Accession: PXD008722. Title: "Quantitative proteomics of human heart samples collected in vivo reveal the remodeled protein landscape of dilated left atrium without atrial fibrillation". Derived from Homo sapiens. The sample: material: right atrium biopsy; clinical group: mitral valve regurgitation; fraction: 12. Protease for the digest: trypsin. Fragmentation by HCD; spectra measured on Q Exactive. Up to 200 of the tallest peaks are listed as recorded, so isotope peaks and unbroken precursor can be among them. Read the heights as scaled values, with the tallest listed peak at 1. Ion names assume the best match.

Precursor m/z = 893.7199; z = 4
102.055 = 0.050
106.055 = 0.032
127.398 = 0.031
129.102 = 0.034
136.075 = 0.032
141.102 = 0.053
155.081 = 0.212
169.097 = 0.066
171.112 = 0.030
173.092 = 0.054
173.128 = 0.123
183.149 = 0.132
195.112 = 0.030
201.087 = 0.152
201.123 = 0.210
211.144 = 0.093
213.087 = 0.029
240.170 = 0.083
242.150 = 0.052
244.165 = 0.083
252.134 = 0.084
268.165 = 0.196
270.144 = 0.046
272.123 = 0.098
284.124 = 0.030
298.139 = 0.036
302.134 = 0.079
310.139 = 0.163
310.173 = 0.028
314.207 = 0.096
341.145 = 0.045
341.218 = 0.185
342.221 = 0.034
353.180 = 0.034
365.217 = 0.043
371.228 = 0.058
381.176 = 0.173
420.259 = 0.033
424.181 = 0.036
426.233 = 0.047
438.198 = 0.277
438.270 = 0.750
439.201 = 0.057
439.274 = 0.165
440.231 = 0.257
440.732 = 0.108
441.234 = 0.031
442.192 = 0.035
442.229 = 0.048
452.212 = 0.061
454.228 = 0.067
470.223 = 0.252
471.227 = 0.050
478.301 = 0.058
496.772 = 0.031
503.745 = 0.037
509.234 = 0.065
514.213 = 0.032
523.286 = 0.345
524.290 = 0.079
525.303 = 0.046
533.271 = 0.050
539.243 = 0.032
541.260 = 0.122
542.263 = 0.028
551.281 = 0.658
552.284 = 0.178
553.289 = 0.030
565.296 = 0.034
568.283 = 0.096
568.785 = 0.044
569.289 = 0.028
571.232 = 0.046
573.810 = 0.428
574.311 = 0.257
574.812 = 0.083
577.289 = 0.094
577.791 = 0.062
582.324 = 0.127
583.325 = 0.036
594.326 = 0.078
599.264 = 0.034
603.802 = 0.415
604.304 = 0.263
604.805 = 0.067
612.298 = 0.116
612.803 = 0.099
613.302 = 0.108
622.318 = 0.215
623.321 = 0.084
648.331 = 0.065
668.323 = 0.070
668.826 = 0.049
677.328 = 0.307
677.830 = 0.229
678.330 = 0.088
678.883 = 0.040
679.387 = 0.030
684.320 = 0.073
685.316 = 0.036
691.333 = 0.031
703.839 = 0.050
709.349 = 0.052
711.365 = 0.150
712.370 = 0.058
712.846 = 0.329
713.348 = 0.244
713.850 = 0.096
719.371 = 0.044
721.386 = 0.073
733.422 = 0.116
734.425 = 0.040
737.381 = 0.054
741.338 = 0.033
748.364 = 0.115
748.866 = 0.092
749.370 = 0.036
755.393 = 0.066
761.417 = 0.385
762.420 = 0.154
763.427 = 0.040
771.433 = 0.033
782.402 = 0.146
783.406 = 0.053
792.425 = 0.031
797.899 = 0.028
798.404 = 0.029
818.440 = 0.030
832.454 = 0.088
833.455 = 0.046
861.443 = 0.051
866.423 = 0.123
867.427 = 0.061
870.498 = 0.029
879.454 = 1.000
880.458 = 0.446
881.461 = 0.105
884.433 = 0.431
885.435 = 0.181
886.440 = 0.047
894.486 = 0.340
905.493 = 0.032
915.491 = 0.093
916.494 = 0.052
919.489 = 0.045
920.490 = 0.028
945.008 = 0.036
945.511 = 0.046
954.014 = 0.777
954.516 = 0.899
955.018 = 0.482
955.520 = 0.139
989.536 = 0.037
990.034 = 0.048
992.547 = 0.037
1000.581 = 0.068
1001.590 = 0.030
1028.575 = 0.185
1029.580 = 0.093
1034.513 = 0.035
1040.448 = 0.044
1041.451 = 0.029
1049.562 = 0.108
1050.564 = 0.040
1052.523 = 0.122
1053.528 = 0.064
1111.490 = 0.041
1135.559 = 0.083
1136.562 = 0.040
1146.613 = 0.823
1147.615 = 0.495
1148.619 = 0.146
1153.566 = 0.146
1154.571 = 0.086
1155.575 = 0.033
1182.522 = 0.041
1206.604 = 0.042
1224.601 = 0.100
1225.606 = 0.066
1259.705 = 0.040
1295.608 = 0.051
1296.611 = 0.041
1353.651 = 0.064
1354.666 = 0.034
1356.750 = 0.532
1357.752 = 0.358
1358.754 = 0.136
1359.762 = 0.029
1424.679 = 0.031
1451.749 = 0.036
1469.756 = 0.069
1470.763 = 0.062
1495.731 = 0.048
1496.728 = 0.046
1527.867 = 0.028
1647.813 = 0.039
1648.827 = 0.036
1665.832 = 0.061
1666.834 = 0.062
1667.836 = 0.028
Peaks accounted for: y9 879.454, y20^2+ M+1 954.516, y12 1146.613, y20^2+ 954.014, y4 438.270, int PPDAGL 551.281, y14 1356.750, y12 M+1 1147.615, y20^2+ M+2 955.018, y9 M+1 880.458, b9 884.433, y12^2+ 573.810, y14 M+1 1357.752, int PPDAG 438.198, y9^2+ 440.231, y12^2+ M+1 574.311, int PATAE 470.223, int GP 155.081, b2 201.123, int LGP 268.165, y3 341.218, b9 M+1 885.435, int PPDAGL M+1 552.284, int APPD 381.176, y4 M+1 439.274, int PPD 310.139, int AE 201.087, y7 711.365, y12 M+2 1148.619, b12 1153.566, y8 782.402, y20^2+ M+3 955.520, y14 M+2 1358.754, int LP-CO 183.149, y6 582.324, a2 173.128, b9-H2O 866.423, b11 1052.523, int PATAEA 541.260, y9^2+ M+1 440.732, y11 1049.562, y9 M+2 881.461, b13 1224.601, int AEA 272.123, b3 314.207, int LP 211.144, b12 M+1 1154.571, int PAT-H2O 252.134, y2 244.165, b12-H2O 1135.559, y12^2+ M+2 574.812, int TAE 302.134, int PDAGL 454.228, int PA 169.097, b13 M+1 1225.606, b8 755.393, b11 M+1 1053.528, b14 1353.651, b18 M+1 1666.834, b9-H2O M+1 867.427, b18 1665.832, y7 M+1 712.370, b4 371.228, int PLPGL 478.301, int PPDAG M+1 439.201, int TA 173.092, b8-H2O 737.381, int PA-CO 141.102, y8 M+1 783.406, int AAV 242.150, y9-H2O 861.443, imm E 102.055, int PATAE M+1 471.227, y21^2+ M+1 990.034, b16 1495.731, b9 M+2 886.440, y5 525.303, int PAT 270.144, y20-NH3^2+ 945.511, b16 M+1 1496.728, int PDAG 341.145, int VAPP 365.217, b13-H2O 1206.604, y13 1259.705, y14^2+ 678.883, b12-H2O M+1 1136.562, y11 M+1 1050.564, b18-H2O 1647.813, y10 992.547, y21^2+ 989.536, y20-H2O^2+ 945.008, y6 M+1 583.325, b18-H2O M+1 1648.827, int AEP 298.139, int PAEGS 442.192, b11-H2O 1034.513, y1-H2O 129.102, y3 M+1 342.221, b6-H2O 565.296, y4-H2O 420.259, b12 M+2 1155.575, y19^2+ 905.493, int PDTAE 514.213, int PAEGSP 539.243, y9^2+ M+2 441.234, y10^2+ 496.772, b15 1424.679, int PP 195.112, int PDA 284.124, y3^2+ 171.112, int PPDAGL M+2 553.289, y14^2+ M+1 679.387, y14 M+3 1359.762, int PD 213.087, int PATAEA M+1 542.263, b18 M+2 1667.836
Peptide call: TVLGPDTAEPATAEAAVAPPDAGLPLPGLPAEGSPPPK
Confidence: confident, 99%
Calculated monoisotopic mass: 3570.8457 Da; Mass error: +1.3 ppm; Bond coverage: 27 of 37; Protein: A-kinase anchor protein 1, mitochondrial (AKAP1, Q92667); Order not fixed by the main ion series: T1-V2, P5-A8, P10-A11, P20-L24, P37-K38